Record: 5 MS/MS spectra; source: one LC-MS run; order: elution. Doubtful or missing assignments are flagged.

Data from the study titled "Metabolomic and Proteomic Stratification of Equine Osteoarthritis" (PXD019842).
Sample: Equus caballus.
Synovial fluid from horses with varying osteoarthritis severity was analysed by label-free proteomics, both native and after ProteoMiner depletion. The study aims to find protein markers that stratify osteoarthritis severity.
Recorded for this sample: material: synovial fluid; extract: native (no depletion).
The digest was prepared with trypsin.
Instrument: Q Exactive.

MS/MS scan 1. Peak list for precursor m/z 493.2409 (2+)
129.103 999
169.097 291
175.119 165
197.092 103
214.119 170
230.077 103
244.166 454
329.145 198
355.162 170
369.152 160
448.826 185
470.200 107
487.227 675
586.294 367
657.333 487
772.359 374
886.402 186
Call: VNDAVTND(-h2o)R - moderate; else VNDAVT(-h2o)NDR - very weak
Positional isomers that this scan does not fully resolve.
Precursor neutral mass: 984.467 Da
What each peak is for the first candidate:
y1	175.119
y4	487.227
y5	586.294
y6	657.333
y7	772.359
y8	886.402
b2	214.119
b3	329.145
y3-17	369.152
y4-17	470.200
b2-17	197.092
internal ND	230.077

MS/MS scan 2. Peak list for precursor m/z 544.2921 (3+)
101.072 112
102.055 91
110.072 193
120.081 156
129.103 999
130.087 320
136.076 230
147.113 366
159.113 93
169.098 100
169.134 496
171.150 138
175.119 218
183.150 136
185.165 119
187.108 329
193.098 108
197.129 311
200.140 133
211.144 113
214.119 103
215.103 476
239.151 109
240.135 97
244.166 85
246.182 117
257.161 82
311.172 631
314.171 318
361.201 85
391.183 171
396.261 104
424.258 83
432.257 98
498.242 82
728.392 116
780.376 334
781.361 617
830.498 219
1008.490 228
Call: VDVLPVNLPGEHGQ(deam)R - moderate
Precursor neutral mass: 1629.854 Da
What each peak is:
y1	175.119
y4	498.242
y7	781.361
y7^2+	391.183
y9	1008.490
b2	215.103
b3	314.171
a2	187.108
internal PVN	311.172
internal LPVN	424.258
immonium E	102.055
immonium H	110.072

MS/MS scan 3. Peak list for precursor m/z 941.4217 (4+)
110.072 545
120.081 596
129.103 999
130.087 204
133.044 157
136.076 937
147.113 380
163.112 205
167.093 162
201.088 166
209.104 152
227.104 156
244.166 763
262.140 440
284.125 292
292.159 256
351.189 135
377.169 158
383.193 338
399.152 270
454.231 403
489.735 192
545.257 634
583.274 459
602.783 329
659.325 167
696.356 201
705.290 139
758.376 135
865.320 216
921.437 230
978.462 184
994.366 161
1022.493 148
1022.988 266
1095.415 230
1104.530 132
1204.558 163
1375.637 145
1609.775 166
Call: RH(cam)PYFYGPELLFHAEEYKADFTEC(cam)C(cam)PADDK - weak; else (cam)-RHPYFYGPELLFHAEEYKADFTEC(cam)C(cam)PADDK - very weak
Positional isomers that this scan does not fully resolve.
Precursor neutral mass: 3761.658 Da
What each peak is for the first candidate:
y1	147.113
y2	262.140
y3	377.169
y5	545.257
y6	705.290
y7	865.320
y8	994.366
y9	1095.415
b2	351.189
b5	758.376
b6	921.437
b7	978.462
b7^2+	489.735
b9	1204.558
b9^2+	602.783
b10^2+	659.325
b16^2+	1022.493
y1-18	129.103
y1-17	130.087
b2-18^2+	167.093
internal AE	201.088
internal HA	209.104
internal PE	227.104
internal GPE	284.125
internal PADD	399.152
immonium H	110.072
immonium F	120.081
immonium C(cam)	133.044
immonium Y	136.076
b16^2+ iso1	1022.988

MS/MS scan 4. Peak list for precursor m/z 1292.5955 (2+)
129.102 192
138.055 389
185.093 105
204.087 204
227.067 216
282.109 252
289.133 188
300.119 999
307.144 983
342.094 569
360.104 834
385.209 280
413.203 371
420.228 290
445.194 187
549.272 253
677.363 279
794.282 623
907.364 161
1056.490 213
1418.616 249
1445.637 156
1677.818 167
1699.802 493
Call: EDDLPSDLPALAADFAEDKEIC(cam)K plus a sodium ion in place of a proton (+21.982 Da), site not determined - weak
Precursor neutral mass: 2583.176 Da
What each peak is:
y2	307.144
y3	420.228
y4	549.272
y5	677.363
y15	1677.818
y19^2+	1056.490
b3	360.104
b7	794.282
b8	907.364
b14	1445.637
y1-18	129.102
y2-18	289.133
b2-18	227.067
b3-18	342.094
internal PS	185.093
internal DLPS	413.203

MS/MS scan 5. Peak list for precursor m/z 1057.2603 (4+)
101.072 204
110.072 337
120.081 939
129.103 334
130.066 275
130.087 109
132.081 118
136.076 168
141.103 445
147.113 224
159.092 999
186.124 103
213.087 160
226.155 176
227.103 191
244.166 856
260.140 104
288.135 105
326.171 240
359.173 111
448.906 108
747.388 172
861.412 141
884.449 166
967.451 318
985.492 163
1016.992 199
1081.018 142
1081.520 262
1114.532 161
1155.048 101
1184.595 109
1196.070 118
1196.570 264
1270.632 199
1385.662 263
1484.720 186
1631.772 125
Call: (cam)-KPEVTC(cam)VVVDLGHDDPDVQFTWFVDGVETHTATTEPK - very weak
Precursor neutral mass: 4225.012 Da
What each peak is:
y1	147.113
y2	244.166
y7	747.388
y8	884.449
y9	985.492
y10	1114.532
y12	1270.632
y13	1385.662
y14	1484.720
y15	1631.772
b1	186.124
b10	1184.595
b15^2+	861.412
b17^2+	967.451
b18^2+	1016.992
b19^2+	1081.018
y1-18	129.103
y1-17	130.087
y2-18	226.155
y11-17	1196.570
b21-18^2+	1196.070
internal DP	213.087
internal PE	227.103
internal TW-28	260.140
internal TW	288.135
internal PEV	326.171
internal C(cam)VV	359.173
immonium Q	101.072
immonium H	110.072
immonium F	120.081
immonium W	159.092
b19^2+ iso1	1081.520